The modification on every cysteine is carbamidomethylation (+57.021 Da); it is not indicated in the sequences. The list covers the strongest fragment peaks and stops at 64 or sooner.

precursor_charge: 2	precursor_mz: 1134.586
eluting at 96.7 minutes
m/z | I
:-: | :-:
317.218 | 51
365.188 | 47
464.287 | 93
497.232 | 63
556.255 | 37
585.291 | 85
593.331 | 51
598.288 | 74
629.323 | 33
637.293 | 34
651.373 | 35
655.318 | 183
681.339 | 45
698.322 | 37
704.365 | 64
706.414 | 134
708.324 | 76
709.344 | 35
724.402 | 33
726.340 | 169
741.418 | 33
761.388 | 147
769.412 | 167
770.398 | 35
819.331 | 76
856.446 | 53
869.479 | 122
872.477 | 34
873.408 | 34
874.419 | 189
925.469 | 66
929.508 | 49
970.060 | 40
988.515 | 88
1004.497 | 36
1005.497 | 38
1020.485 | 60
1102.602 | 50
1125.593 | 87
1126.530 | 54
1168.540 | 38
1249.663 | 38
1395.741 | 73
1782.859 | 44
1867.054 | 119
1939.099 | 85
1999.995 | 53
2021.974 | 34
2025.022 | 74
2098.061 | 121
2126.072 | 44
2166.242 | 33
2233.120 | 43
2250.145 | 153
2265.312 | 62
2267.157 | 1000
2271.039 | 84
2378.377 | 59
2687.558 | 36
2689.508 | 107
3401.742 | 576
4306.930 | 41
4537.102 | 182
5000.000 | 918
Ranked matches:
- AVVGEEALSSDDLLYLEFLGK [good]
Elemental formula: C103H162N22O35; Calculated monoisotopic mass: 2267.1573 Da; Intensity explained: 16%; Bond coverage: 9 of 20; Precursor neutral mass: 2267.157 Da; Order not shown by the fragments: A1-V2, V3-E6, A7-L8, S10-L14, L19-K21
Peaks accounted for:
| m/z | ion |
|---|---|
| 769.412 | b8 |
| 706.414 | y6 |
| 869.479 | y7 |
| 2098.061 | y19 |
| 464.287 | y4 |
| 1125.593 | prec-18^2 |
| 585.291 | b6 |
| 925.469 | b10-18 |
| 856.446 | b9 |
| 593.331 | y5 |
| 317.218 | y3 |
| 741.418 | a8 |

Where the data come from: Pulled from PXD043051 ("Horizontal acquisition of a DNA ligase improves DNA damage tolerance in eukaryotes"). Source organism: Adineta vaga. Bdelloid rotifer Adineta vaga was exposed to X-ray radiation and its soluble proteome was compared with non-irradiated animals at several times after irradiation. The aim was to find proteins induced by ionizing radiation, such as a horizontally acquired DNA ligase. Sample conditions: material: whole animal soluble protein extract. Proteolytic enzyme: trypsin. Instrument for these spectra: timsTOF Pro.